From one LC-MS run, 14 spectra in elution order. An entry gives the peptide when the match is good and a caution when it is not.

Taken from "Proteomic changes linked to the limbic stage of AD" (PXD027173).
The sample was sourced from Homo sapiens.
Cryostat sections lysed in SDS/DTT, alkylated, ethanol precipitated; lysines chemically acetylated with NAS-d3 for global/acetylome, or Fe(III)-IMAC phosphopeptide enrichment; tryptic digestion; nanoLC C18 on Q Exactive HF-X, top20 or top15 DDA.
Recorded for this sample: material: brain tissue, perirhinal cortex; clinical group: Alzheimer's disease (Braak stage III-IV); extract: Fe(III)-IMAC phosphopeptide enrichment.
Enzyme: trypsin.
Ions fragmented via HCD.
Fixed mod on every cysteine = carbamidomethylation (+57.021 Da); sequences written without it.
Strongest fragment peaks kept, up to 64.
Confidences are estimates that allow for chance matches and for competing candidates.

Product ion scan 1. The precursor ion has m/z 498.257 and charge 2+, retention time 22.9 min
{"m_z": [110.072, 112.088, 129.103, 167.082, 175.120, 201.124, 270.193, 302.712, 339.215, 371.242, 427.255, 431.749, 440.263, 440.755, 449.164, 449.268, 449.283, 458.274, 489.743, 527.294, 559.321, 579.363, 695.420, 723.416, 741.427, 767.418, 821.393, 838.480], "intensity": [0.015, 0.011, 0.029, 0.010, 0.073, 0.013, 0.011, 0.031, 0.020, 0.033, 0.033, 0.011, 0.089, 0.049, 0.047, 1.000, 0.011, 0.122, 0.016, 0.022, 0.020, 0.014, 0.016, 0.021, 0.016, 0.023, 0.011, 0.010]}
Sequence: RLS(+79.97)TSPVR, probability 0.90 / RLSTS(+79.97)PVR, probability 0.05
Peak assignments, taking the likeliest candidate: imm(R-NH3) 112.088, y1 175.120, b2 270.193, b3-H3PO4 339.215, y3 371.242, b4-H3PO4 440.263, precursor-H3PO4++ 449.268, y4 458.274, precursor-NH3++ 489.743, b5-H3PO4 527.294, y5 559.321, b7-H3PO4 723.416, y7-H3PO4 741.427, b7 821.393

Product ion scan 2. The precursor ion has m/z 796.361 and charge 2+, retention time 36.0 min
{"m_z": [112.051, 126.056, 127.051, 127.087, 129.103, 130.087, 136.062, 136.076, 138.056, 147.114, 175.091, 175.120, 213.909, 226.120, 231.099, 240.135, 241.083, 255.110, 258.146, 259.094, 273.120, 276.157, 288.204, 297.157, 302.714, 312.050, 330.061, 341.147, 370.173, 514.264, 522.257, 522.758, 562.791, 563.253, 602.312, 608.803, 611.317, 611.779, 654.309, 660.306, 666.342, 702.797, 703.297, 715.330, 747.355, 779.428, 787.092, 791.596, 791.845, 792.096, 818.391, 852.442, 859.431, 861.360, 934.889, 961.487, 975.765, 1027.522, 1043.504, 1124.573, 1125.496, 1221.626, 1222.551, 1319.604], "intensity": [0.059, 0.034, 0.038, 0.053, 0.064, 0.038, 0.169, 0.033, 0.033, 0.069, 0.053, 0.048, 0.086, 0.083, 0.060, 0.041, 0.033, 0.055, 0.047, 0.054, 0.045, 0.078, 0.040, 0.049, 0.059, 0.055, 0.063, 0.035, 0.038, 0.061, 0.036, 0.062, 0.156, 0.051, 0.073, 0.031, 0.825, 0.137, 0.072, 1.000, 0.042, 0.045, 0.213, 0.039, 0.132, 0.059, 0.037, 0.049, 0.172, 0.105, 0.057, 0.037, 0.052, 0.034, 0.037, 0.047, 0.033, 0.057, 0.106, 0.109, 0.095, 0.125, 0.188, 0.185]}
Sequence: GSQPPPAAES(+79.97)QSSLR, probability 0.45 / GSQPPPAAESQSS(+79.97)LR, probability 0.25 / GSQPPPAAESQS(+79.97)SLR, probability 0.20
Peak assignments, taking the likeliest candidate: b2-H2O 127.051, y1 175.120, int QP 226.120, int PAA 240.135, b3-H2O 255.110, b3 273.120, y2 288.204, b4 370.173, y10-H3PO4++ 514.264, y11-H3PO4++ 562.791, y10++ 563.253, y12-H3PO4++ 611.317, y11++ 611.779, y12++ 660.306, y13-H2O++ 715.330, y8-H3PO4 859.431, y10-H3PO4 1027.522, y11-H3PO4 1124.573, y10 1125.496, y12-H3PO4 1221.626, y11 1222.551, y12 1319.604

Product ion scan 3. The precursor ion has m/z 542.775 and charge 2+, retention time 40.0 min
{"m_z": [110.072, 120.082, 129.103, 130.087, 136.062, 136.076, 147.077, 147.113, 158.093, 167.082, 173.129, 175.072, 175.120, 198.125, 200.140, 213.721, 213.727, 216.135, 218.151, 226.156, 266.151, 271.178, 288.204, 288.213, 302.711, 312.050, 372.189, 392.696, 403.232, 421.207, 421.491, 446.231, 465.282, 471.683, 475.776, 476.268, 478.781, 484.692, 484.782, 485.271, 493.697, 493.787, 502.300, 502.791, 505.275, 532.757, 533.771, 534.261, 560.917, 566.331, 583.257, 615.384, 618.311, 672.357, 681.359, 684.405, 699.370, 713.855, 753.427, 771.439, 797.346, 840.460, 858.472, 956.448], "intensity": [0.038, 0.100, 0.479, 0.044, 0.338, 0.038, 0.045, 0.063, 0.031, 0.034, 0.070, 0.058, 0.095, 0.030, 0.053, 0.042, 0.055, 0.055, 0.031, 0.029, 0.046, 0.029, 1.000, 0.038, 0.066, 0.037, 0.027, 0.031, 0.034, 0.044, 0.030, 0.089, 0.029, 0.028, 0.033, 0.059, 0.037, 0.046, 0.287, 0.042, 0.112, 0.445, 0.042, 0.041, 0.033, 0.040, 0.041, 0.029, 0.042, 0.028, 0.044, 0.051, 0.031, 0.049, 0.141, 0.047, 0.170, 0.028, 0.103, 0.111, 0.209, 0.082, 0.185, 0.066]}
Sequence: KSSS(+79.97)LVDIR, probability 0.85 / KSS(+79.97)SLVDIR, probability 0.10
Peak assignments, taking the likeliest candidate: int SS-CO 147.077, y1-NH3 158.093, int SS 175.072, y1 175.120, b2-H2O 198.125, b2 216.135, y2-NH3 271.178, y2 288.204, b4-H3PO4 372.189, y3 403.232, b5-H3PO4 485.271, precursor-H3PO4++ 493.787, y4 502.300, precursor-H2O++ 533.771, precursor-NH3++ 534.261, y5 615.384, y6-H3PO4 684.405, b7-H3PO4 699.370, y7-H3PO4 771.439, b7 797.346, y8-H3PO4 858.472, y8 956.448

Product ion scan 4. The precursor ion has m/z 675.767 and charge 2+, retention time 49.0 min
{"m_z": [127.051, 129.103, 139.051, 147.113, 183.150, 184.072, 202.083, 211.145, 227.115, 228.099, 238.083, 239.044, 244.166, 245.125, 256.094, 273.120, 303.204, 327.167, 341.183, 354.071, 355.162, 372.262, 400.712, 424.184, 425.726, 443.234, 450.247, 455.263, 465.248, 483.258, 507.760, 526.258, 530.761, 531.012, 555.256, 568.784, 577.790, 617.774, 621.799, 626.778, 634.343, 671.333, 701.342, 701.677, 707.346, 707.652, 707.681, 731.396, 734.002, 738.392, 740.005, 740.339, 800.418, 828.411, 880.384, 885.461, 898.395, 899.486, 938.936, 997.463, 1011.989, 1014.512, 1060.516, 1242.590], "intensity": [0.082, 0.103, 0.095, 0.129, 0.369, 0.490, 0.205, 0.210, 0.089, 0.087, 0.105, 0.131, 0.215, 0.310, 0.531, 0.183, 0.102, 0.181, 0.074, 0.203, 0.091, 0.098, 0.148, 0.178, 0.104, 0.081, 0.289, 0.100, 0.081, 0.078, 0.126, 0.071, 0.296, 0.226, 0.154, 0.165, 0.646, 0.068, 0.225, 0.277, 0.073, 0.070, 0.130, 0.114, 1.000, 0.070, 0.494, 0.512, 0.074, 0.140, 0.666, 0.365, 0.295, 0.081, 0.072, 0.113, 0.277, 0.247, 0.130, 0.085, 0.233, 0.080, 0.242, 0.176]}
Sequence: S(+79.97)ADVS(+79.97)PTTEGVK, probability 0.99
Peak assignments: y1-H2O 129.103, y1 147.113, b2 239.044, b3-H3PO4 256.094, y3 303.204, b3 354.071, b4-H3PO4 355.162, y8-H3PO4++ 400.712, y9-H3PO4++ 450.247, y10-H3PO4++ 507.760, precursor-H3PO4++ 626.778, y6 634.343, y7 731.396, y8-H3PO4 800.418, y8-H2O 880.384, y8 898.395, y9-H3PO4 899.486, y9 997.463, y10-H3PO4 1014.512

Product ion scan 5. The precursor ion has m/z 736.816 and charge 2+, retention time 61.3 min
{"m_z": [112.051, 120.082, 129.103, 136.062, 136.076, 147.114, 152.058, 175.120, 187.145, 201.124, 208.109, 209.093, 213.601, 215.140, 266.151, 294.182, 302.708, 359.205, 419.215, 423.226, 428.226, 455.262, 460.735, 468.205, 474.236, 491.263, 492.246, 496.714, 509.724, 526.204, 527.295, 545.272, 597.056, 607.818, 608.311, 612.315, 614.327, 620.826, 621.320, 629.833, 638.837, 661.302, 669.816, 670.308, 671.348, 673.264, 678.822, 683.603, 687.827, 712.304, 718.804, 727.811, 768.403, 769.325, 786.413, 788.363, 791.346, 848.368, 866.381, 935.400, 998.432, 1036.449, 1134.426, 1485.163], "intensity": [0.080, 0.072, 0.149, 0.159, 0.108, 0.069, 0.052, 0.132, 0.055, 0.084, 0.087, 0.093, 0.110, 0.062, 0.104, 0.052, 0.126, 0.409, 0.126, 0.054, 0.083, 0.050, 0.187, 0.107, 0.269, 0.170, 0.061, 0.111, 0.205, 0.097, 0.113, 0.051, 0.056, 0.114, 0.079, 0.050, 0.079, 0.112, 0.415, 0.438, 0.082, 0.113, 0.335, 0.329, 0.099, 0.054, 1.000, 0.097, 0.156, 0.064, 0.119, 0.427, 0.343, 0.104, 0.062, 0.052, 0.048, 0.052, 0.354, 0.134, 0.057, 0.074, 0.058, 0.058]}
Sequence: QPLTS(+79.97)PGSVS(+79.97)PSR, probability 0.98
Peak assignments: y1 175.120, b2-H2O 208.109, b2-NH3 209.093, y3 359.205, b4-NH3 423.226, y4-H3PO4 428.226, y9-H3PO4++ 468.205, y4 526.204, y5-H3PO4 527.295, y6-H3PO4 614.327, y7-H3PO4 671.348, precursor-H3PO4++ 687.827, y6 712.304, precursor-H2O++ 727.811, y8-H3PO4 768.403, y7 769.325, y8 866.381, y9-H3PO4 935.400, y10-H3PO4 1036.449, y10 1134.426

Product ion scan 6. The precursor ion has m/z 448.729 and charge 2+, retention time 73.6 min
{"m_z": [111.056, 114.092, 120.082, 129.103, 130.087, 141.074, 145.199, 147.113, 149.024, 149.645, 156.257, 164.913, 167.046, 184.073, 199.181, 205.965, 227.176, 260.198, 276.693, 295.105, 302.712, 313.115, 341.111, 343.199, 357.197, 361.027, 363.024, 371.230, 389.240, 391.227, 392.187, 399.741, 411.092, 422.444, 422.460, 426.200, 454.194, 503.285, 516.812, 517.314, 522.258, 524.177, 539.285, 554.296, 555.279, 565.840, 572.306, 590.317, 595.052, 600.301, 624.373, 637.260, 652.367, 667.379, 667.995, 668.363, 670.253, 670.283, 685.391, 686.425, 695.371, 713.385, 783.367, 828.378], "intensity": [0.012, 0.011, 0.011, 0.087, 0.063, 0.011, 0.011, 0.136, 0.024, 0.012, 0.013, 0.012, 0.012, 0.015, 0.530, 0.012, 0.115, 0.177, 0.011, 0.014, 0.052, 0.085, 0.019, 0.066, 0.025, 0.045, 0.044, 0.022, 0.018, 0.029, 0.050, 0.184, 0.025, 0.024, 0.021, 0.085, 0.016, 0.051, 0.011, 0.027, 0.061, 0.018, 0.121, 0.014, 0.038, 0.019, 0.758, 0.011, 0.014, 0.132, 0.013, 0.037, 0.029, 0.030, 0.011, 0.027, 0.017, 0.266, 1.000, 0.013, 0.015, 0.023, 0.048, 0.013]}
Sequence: LLS(+79.97)NELK, probability 0.99
Peak assignments: y1-H2O 129.103, y1-NH3 130.087, y1 147.113, a2 199.181, b2 227.176, y2 260.198, y6-H3PO4++ 343.199, y3-H2O 371.230, y3 389.240, y6++ 392.187, precursor-H3PO4++ 399.741, int S(+79.97)NE 411.092, y4 503.285, int LS(+79.97)NE 524.177, b5-H3PO4 539.285, y5-H3PO4 572.306, b5 637.260, b6-H3PO4 652.367, y5 670.283, y6-H3PO4 685.391, y6 783.367

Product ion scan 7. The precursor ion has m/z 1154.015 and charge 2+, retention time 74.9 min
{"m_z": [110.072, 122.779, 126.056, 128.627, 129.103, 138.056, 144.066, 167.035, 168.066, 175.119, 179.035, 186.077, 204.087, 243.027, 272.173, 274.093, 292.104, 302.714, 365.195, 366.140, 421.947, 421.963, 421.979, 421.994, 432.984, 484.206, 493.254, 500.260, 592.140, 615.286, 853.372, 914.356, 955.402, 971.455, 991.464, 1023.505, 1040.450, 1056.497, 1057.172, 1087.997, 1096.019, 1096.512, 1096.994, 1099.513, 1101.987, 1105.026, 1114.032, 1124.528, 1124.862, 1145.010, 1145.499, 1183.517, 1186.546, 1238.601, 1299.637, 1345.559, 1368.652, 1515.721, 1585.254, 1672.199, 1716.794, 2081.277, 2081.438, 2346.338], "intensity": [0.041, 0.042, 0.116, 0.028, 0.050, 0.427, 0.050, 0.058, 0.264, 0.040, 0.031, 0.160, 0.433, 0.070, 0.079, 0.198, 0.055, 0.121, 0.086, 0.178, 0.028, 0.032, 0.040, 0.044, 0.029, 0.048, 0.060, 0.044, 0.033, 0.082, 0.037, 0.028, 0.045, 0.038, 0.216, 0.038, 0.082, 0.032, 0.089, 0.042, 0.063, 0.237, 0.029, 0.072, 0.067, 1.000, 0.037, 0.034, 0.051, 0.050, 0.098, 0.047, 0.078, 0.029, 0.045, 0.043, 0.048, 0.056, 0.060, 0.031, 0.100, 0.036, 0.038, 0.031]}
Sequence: NLHQSNFS(+79.97)LSGAQIDDNNPR, probability 0.98
Peak assignments: imm(H) 110.072, y1 175.119, y2 272.173, b3 365.195, b4 493.254, y4 500.260, y5 615.286, y8 971.455, y18-H3PO4++ 991.464, b9-H3PO4 1023.505, y18++ 1040.450, y19-H2O++ 1087.997, y19++ 1096.994, y10 1099.513, precursor-H3PO4++ 1105.026, precursor-H2O++ 1145.010, precursor-NH3++ 1145.499, y11 1186.546, b12-H3PO4 1238.601, y12 1299.637, y13-H3PO4 1368.652, y14-H3PO4 1515.721, y16-H3PO4 1716.794

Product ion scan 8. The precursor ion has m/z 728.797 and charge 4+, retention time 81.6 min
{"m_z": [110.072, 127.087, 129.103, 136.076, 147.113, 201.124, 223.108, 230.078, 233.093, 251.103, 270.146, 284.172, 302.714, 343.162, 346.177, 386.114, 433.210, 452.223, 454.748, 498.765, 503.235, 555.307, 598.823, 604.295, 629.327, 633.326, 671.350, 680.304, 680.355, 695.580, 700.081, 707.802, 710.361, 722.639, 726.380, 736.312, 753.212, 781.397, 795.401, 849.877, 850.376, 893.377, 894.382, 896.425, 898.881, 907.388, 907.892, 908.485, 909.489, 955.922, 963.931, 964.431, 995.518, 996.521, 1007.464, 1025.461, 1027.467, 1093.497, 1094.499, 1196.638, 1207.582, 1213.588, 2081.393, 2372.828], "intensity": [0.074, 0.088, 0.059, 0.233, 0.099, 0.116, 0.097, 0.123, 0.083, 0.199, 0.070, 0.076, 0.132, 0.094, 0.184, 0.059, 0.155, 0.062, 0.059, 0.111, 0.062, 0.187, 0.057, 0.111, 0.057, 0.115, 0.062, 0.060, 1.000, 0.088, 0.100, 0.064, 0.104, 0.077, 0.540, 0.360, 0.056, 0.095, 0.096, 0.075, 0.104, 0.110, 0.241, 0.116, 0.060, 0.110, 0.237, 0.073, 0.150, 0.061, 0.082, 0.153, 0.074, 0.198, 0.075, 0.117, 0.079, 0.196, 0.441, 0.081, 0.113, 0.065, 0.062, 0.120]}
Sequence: MNCS(+79.97)PTSQIDNIGEEEMDASTTHHK, probability 0.85
Peak assignments: imm(H) 110.072, y1-H2O 129.103, y1 147.113, y2 284.172, y9+++ 343.162, y12++ 707.802, y6 710.361, y13++ 736.312, b6-H2O 753.212, y7 781.397, y15++ 849.877, y15++ isotope 850.376, y8 896.425, y16-NH3++ 898.881, y16++ 907.388, y16++ isotope 907.892, y17++ 963.931, y17++ isotope 964.431, y9 1027.467

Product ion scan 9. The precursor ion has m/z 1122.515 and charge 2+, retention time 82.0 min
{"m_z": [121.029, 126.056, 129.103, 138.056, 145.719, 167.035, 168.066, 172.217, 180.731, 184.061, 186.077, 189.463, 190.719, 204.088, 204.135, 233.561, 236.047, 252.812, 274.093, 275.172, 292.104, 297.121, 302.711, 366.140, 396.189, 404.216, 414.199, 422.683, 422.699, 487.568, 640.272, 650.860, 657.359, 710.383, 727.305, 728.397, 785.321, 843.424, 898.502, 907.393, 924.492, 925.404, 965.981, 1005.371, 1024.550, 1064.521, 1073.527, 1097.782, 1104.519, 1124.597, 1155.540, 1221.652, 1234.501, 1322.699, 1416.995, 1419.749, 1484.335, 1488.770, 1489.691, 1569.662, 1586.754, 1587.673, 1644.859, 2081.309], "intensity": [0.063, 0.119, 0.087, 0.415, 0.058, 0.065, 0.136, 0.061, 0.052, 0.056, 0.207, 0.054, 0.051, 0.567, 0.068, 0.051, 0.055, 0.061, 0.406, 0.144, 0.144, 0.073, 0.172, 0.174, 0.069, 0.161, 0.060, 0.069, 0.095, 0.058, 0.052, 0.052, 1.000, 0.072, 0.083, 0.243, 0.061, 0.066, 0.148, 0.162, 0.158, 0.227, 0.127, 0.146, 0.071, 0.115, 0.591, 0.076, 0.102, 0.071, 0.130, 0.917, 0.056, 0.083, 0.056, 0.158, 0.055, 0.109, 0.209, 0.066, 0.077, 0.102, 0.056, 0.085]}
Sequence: SQGGGDGVS(+79.97)PTPPEGLAPGVEAGK, probability 0.99
Peak assignments: y1-H2O 129.103, y2 204.135, y3 275.172, y4 404.216, b8-H2O 640.272, y7 657.359, y15++ 710.383, b9-H3PO4 727.305, y8 728.397, y10 898.502, b11-H3PO4 925.404, y22-H3PO4++ 965.981, b11-H2O 1005.371, precursor-H3PO4++ 1073.527, y12 1124.597, y13 1221.652, y14 1322.699, y15 1419.749, y16-H3PO4 1488.770, b17-H3PO4 1489.691, b17-H2O 1569.662, y16 1586.754, b17 1587.673, y18-H3PO4 1644.859

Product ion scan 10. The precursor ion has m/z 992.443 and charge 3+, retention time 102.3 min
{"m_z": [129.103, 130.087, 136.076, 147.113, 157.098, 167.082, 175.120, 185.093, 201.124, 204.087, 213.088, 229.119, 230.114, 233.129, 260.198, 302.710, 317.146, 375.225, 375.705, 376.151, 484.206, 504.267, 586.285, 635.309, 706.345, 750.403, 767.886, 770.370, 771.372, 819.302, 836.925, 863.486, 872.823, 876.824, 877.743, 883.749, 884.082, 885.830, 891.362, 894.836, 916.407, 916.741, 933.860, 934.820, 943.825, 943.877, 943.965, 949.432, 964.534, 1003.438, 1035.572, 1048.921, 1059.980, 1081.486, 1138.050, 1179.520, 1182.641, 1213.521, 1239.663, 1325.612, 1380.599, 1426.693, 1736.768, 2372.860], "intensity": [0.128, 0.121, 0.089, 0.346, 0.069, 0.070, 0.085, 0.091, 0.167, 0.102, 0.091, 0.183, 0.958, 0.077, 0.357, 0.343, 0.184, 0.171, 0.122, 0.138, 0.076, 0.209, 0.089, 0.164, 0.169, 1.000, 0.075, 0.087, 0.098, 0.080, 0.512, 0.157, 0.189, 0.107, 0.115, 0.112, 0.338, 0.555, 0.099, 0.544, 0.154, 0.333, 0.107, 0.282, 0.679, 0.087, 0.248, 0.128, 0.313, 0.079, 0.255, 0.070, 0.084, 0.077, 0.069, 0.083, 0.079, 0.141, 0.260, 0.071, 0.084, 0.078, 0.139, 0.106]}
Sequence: LDPYDSSEDDKEY(+79.97)VGFATLPNQVHR, probability 0.55 / LDPY(+79.97)DSSEDDKEYVGFATLPNQVHR, probability 0.15 / LDPYDS(+79.97)SEDDKEYVGFATLPNQVHR, probability 0.10 / LDPYDSS(+79.97)EDDKEYVGFATLPNQVHR, probability 0.10
Peak assignments, taking the likeliest candidate: imm(Y) 136.076, y1 175.120, a2 201.124, b2 229.119, y6++ 375.705, int DPY 376.151, y6 750.403, b13++ 819.302, y7 863.486, y23+++ 916.407, y23+++ isotope 916.741, y8 964.534, y9 1035.572, y10 1182.641, y11 1239.663

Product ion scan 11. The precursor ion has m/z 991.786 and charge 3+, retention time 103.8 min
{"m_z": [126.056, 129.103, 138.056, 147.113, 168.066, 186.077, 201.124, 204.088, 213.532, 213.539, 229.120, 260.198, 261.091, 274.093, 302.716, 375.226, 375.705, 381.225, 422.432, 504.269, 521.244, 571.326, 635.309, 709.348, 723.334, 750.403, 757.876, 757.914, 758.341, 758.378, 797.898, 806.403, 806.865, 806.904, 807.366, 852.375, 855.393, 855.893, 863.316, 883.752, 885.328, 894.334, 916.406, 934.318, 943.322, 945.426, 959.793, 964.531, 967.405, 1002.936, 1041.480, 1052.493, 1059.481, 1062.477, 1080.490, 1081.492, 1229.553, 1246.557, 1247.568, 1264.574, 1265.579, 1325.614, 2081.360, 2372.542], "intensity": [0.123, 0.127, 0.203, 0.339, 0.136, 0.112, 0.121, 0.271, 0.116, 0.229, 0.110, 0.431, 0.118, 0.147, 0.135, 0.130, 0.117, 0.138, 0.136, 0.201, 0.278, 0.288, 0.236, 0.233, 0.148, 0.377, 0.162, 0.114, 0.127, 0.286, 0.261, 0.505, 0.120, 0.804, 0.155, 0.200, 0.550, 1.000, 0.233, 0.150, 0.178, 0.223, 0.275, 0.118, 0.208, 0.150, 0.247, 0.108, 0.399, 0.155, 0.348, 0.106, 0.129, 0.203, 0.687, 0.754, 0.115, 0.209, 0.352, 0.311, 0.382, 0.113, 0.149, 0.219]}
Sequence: EVHDELEDLPSPPPPLS(+79.97)PPPTTS(+79.97)PHK, probability 0.75 / EVHDELEDLPSPPPPLS(+79.97)PPPT(+79.97)TSPHK, probability 0.10 / EVHDELEDLPSPPPPLS(+79.97)PPPTT(+79.97)SPHK, probability 0.05
Peak assignments, taking the likeliest candidate: y1-H2O 129.103, y1 147.113, a2 201.124, b2 229.120, y3 381.225, y9++ 521.244, y13-H3PO4++ 709.348, b6 723.334, y14-H3PO4++ 757.876, y13++ 758.341, y14-H3PO4++ isotope 758.378, y15-H3PO4++ 806.403, y14++ 806.865, y15-H3PO4++ isotope 806.904, y14++ isotope 807.366, b7 852.375, y15++ 855.393, y15++ isotope 855.893, b8 967.405, y9 1041.480, y19-H2O++ 1052.493, b9-H2O 1062.477, b9 1080.490, b9 isotope 1081.492, b11-H2O 1246.557, b11 1264.574, b11 isotope 1265.579

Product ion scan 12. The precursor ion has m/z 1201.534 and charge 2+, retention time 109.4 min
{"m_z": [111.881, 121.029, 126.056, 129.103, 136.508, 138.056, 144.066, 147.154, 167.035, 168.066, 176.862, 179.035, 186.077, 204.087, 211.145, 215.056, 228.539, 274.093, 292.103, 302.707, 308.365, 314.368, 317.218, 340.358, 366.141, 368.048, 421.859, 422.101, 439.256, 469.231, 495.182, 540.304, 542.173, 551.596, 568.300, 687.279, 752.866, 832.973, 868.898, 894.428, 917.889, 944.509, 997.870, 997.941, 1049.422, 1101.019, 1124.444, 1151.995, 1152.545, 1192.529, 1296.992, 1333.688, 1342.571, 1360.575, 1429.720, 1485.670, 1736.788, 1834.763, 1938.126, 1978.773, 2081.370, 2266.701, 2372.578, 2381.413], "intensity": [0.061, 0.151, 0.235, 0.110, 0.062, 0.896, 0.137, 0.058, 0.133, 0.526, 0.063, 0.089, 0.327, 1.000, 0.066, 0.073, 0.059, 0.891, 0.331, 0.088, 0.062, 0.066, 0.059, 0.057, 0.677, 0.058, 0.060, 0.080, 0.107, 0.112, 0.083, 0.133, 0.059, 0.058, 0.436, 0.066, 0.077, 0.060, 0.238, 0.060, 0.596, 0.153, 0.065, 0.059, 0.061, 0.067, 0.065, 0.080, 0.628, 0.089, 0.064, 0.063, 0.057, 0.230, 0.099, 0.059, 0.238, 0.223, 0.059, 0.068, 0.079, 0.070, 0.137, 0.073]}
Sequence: VPLEEPPLS(+79.97)PDVEEEDDDLGK, probability 0.90
Peak assignments: y1-H2O 129.103, y3 317.218, b4 439.256, int PLEE 469.231, a5 540.304, b5 568.300, int PPLS(+79.97)PD 687.279, y16-H3PO4++ 868.898, y16++ 917.889, b9-H3PO4 944.509, y18-H3PO4++ 997.941, y9 1049.422, y20++ 1151.995, precursor-H3PO4++ 1152.545, precursor-H2O++ 1192.529, y12-H2O 1342.571, y12 1360.575, y16-H3PO4 1736.788, y16 1834.763

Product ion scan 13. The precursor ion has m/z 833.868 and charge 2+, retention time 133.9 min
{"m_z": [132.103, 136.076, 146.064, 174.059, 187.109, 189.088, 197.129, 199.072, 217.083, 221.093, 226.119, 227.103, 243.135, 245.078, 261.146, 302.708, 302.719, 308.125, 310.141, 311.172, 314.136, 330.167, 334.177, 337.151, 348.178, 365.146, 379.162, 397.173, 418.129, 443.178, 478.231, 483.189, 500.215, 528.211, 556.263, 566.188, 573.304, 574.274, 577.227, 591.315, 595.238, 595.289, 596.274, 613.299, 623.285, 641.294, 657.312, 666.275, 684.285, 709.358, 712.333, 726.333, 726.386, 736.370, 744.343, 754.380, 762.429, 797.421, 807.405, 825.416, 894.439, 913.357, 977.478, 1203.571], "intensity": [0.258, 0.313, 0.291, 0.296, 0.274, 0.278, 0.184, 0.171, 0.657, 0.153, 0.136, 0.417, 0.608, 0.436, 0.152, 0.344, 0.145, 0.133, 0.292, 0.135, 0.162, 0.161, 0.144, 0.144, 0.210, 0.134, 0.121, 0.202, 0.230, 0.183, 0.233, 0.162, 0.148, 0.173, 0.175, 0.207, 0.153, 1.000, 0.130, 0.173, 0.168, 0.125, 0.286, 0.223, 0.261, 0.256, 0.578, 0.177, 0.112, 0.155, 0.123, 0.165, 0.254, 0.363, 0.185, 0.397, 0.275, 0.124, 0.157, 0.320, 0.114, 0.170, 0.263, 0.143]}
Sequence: YGSGYLLAST(+79.97)PESEL, probability 0.90 / YGSGYLLAS(+79.97)TPESEL, probability 0.10
Peak assignments, taking the likeliest candidate: y1 132.103, imm(Y) 136.076, int ES-CO 189.088, int ES-H2O 199.072, int ES 217.083, b2 221.093, int PE 227.103, y2-H2O 243.135, y2 261.146, b3 308.125, int PES 314.136, y3-H2O 330.167, int GYL 334.177, a4 337.151, y3 348.178, b4 365.146, int PESE 443.178, a5 500.215, b5 528.211, y5-H2O 556.263, y5 574.274, a6 613.299, b6-H2O 623.285, b6 641.294, y6-H3PO4 657.312, a7 726.386, b7-H2O 736.370, y7-H3PO4 744.343, b7 754.380, a8 797.421, b8-H2O 807.405, b8 825.416, b9-H2O 894.439, y8 913.357

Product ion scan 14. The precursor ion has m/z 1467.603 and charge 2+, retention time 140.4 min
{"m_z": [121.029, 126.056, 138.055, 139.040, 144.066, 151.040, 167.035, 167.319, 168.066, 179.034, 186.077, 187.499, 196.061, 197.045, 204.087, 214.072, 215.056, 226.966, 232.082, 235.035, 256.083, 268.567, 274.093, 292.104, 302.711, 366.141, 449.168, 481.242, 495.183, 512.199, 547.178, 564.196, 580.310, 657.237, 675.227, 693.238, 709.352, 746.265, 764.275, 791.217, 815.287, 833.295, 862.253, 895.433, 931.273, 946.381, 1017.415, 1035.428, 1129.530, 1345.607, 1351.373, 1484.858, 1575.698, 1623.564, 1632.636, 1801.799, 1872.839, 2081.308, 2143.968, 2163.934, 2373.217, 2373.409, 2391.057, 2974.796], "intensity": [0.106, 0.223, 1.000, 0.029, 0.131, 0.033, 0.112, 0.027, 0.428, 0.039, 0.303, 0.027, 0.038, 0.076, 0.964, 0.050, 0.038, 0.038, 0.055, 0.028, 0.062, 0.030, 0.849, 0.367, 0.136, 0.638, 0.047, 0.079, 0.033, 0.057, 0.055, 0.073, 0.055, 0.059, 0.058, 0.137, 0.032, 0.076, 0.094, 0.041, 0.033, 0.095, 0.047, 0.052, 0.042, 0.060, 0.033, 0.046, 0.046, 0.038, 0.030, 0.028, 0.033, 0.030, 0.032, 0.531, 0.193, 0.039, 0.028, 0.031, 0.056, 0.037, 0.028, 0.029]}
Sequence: (+42.01)-S(+79.97)SSYDEASLAPEETTDSFWEVGNYK, probability 0.85 / (+42.01)-SSS(+79.97)YDEASLAPEETTDSFWEVGNYK, probability 0.05
Peak assignments, taking the likeliest candidate: b4-H3PO4 449.168, y4 481.242, b5-H3PO4 564.196, y5 580.310, b6-H3PO4 693.238, y6 709.352, b7-H3PO4 764.275, b6 791.217, b7 862.253, y7 895.433, b8-H2O 931.273, b10-H3PO4 1035.428, y9 1129.530, y11 1345.607, y13 1575.698, y15 1801.799, y16 1872.839, y19 2143.968